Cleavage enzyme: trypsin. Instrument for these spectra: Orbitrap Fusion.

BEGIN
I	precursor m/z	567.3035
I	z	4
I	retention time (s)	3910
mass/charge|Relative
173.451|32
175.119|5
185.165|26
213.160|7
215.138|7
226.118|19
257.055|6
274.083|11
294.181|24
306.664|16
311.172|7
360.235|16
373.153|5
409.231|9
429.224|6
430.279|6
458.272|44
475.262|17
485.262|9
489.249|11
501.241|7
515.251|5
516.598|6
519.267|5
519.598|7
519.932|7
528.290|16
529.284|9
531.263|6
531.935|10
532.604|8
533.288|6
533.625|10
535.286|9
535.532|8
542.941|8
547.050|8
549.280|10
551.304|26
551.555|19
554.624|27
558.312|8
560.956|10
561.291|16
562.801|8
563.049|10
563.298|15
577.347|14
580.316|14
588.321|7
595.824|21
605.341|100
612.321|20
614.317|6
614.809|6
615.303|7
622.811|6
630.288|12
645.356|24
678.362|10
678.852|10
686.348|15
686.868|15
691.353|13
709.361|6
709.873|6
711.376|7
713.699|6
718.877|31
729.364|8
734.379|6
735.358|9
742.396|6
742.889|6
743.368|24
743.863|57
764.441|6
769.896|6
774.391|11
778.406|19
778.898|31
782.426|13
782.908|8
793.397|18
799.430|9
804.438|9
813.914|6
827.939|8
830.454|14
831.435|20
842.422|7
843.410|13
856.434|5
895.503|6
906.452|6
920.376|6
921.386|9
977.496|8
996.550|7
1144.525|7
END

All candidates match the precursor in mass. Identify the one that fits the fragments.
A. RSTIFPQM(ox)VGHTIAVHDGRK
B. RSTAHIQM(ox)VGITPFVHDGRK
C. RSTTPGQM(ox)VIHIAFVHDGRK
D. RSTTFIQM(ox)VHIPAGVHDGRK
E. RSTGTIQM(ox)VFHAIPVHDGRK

A; RSTIFPQM(ox)VGHTIAVHDGRK. b and y ion matches: 23 for A, 9 for B, 8 for C, 8 for D and 8 for E.

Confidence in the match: high, 99%
Ions assigned: 360.235 (y3); 475.262 (y4); 612.321 (y5); 306.664 (y5 2+); 782.426 (y7); 895.503 (y8); 996.550 (y9); 595.824 (y11 2+); 645.356 (y12 2+); 718.877 (y13 2+); 782.908 (y14 2+); 831.435 (y15 2+); 554.624 (y15 3+); 458.272 (b4); 605.341 (b5); 830.454 (b7); 977.496 (b8); 489.249 (b8 2+); 686.348 (b12 2+); 742.889 (b13 2+); 778.406 (b14 2+); 519.267 (b14 3+); 827.939 (b15 2+); 558.312 (y10-H2O 2+); 709.873 (y13-H2O 2+); 774.391 (y14-NH3 2+); 799.430 (y15-CH4SO 2+); 588.321 (b5-NH3); 734.379 (b13-NH3 2+); 769.896 (b14-NH3 2+); 430.279 (a4); 577.347 (a5); 551.304 (p-CH4SO 4+); 562.801 (p-H2O 4+); 563.049 (p-NH3 4+); 215.138 (internal-TI); 226.118 (internal-PQ); 373.153 (internal-PQM(ox)); 519.598 (b14 3+ isotope); 519.932 (b14 3+ 2nd isotope); 551.555 (p-CH4SO 4+ isotope); 563.298 (p-NH3 4+ isotope)